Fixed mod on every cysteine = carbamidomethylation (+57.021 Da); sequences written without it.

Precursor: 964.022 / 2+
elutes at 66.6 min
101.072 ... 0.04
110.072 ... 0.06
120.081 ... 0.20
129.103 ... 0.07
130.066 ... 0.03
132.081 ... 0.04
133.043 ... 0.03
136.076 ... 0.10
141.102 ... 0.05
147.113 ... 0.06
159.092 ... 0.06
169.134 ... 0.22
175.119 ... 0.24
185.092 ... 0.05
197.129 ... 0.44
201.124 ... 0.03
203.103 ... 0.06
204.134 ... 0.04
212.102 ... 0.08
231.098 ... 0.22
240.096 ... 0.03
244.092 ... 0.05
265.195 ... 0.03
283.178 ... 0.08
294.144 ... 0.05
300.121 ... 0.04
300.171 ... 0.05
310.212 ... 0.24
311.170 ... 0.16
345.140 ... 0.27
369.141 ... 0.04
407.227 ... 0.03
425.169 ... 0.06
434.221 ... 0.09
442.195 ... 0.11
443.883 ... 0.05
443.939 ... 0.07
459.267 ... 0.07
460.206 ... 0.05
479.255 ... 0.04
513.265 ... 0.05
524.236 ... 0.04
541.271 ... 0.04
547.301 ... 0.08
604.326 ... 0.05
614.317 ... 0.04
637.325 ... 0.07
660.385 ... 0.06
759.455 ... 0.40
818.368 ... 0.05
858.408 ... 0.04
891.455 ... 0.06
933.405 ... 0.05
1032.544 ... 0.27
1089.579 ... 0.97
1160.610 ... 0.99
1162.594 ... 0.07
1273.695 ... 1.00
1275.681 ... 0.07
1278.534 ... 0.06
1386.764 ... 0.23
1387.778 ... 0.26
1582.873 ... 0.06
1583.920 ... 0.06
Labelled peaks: y1 +R 175.119, y3 +QM 434.221, y4 +I 547.301, y5 +L 660.385, y6 +V 759.455, y9 +GTD 1032.544, y10 +G 1089.579, y11 +A 1160.610, y12 +L 1273.695, y13 +I 1386.764, y15 +PV 1582.873, b2 +TE 231.098, b3 +N 345.140, b4 +P 442.195, b5 +V 541.271, b4-17 425.169, b5-17 524.236, b6-17 637.325, a2 203.103, a5 513.265, PV-28 internal 169.134, PV internal 197.129, NP internal 212.102, EN internal 244.092, PVI internal 310.212, NPV internal 311.170, immonium Q 101.072, y13 M+1 1387.778
Peptide call: TENPVILAGGTDVLIQMR (99%)
Mods: none
Calculated mass: 1926.0244 Da
Explained intensity: 77%
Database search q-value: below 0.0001
Precursor neutral mass: 1926.029 Da
Order not fixed by the main ion series: T1-E2, G10-D12, Q16-M17

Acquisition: The peptides come from proteins digested with trypsin. Spectra were acquired on Q Exactive.